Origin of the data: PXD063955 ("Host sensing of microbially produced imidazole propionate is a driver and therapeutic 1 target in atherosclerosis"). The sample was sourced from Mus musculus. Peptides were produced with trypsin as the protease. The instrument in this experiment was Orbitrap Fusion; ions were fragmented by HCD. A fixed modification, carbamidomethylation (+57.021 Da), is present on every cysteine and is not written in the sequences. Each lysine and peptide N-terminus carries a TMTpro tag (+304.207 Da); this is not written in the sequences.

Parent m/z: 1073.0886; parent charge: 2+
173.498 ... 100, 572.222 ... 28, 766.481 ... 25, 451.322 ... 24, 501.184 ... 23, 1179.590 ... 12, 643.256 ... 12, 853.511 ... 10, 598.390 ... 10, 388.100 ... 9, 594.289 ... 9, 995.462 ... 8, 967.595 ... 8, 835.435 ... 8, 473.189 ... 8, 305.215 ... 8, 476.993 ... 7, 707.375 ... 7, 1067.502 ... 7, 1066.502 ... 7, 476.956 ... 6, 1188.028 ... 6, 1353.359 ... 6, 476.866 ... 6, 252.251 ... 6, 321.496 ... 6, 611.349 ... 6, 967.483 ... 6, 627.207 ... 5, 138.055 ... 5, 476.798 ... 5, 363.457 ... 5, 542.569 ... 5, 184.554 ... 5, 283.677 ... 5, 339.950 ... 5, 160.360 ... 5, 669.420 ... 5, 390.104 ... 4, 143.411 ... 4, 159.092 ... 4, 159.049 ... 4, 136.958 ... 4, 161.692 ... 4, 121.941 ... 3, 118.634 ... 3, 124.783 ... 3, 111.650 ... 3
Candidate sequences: no reliable match
Neutral mass: 2144.163 Da